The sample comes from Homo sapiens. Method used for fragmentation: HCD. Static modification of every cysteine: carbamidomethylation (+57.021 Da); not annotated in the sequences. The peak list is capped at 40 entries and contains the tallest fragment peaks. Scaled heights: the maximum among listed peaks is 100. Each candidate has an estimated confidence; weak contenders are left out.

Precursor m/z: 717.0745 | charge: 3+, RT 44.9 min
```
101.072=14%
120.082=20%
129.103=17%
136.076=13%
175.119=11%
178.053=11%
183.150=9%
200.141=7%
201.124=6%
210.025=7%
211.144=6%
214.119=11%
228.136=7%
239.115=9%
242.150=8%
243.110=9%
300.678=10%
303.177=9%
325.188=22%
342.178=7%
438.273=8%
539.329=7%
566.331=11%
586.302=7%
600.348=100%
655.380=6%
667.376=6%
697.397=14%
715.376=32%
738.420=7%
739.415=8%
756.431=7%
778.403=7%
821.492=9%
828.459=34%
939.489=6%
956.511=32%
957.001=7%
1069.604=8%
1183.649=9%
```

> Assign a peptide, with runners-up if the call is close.
VNQSLLTPLNLQIDPSIQR
Posterior probability: 99%

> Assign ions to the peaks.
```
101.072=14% [imm Q]
120.082=20% [unknown]
129.103=17% [unknown]
136.076=13% [unknown]
175.119=11% [y(1)]
178.053=11% [unknown]
183.150=9% [int(PL-CO)]
200.141=7% [int(LN-CO)]
201.124=6% [int(SL)]
210.025=7% [unknown]
211.144=6% [int(PL)]
214.119=11% [b(2)]
228.136=7% [int(LN)]
239.115=9% [unknown]
242.150=8% [int(LQ)]
243.110=9% [int(NQ)]
300.678=10% [y(5)(2+)]
303.177=9% [y(2)]
325.188=22% [int(PLN)]
342.178=7% [b(3)]
438.273=8% [int(PLNL)]
539.329=7% [unknown]
566.331=11% [int(PLNLQ)]
586.302=7% [unknown]
600.348=100% [y(5)]
655.380=6% [b(6)]
667.376=6% [unknown]
697.397=14% [y(12)(2+)]
715.376=32% [y(6)]
738.420=7% [b(7)-H2O]
739.415=8% [y(13)-NH3(2+)]
756.431=7% [b(7)]
778.403=7% [unknown]
821.492=9% [unknown]
828.459=34% [y(7)]
939.489=6% [y(8)-NH3]
956.511=32% [y(8)]
957.001=7% [unknown]
1069.604=8% [y(9)]
1183.649=9% [y(10)]
```

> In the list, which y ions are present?
y1, y2, y5, y6, y7, y8, y9, y10 and y12.